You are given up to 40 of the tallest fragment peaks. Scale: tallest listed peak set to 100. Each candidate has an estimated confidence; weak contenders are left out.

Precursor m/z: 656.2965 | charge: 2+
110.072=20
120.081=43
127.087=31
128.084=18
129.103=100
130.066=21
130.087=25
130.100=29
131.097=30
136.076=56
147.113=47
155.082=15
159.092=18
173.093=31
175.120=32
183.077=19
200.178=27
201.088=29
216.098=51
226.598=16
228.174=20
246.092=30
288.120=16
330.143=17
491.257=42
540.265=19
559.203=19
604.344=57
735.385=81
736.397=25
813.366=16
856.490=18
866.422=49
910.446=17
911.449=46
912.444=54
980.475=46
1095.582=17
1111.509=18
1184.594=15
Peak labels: [(175.120, "y1 +R"), (491.257, "y4 +TQS"), (604.344, "y5 +L"), (735.385, "y6 +M"), (866.422, "y7 +M"), (980.475, "y8 +N"), (1111.509, "y9 +M"), (201.088, "b2 +EA"), (183.077, "b2-H2O"), (559.203, "b5-H2O"), (173.093, "a2")]
Match: EAMNMMLTQSR 99%
Mods: none
Chemical formula: C51H90N16O18S3
Mass error: +0.3 ppm
Cleavages seen: 7 of 10
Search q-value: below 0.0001

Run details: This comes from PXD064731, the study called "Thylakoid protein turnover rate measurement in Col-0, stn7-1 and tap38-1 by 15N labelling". Sample origin: Arabidopsis thaliana. The sample: strain: Col-0; genotype: wild type; treatment: 15N metabolic labelling. Digested with trypsin. Instrument: Orbitrap Exploris 240; fragmentation: HCD.